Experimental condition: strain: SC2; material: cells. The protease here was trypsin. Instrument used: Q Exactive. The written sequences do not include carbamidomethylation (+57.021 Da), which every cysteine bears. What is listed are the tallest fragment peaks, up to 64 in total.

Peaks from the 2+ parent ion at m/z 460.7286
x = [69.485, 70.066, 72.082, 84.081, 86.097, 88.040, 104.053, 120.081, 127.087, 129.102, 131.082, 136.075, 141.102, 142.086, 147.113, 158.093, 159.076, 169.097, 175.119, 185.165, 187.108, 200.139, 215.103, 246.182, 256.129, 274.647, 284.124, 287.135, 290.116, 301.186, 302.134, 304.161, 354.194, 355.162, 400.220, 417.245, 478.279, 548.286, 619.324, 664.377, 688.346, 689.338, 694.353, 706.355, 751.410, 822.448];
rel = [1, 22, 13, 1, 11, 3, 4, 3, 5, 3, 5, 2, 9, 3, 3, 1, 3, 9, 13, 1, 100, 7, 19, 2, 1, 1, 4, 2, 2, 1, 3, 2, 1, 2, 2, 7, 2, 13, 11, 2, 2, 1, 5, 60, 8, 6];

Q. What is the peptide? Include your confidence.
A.
#1 DVSAMIER: almost certain, 99%

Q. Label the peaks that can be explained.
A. 187.108: a2 | 706.355: y6 | 215.103: b2 | 548.286: y4 | 72.082: imm V | 175.119: y1 | 619.324: y5 | 86.097: imm L/I | 417.245: y3 | 131.082: int(SA-CO) | 104.053: imm M | 284.124: b3-H2O | 159.076: int(SA) | 88.040: a1 | 302.134: b3 | 304.161: y2 | 355.162: b4-H2O | 290.116: int(SAM) | 287.135: y2-NH3 | 400.220: y3-NH3 | 688.346: y6-H2O | 158.093: y1-NH3 | 274.647: y4 2+

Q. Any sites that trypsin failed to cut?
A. No, none.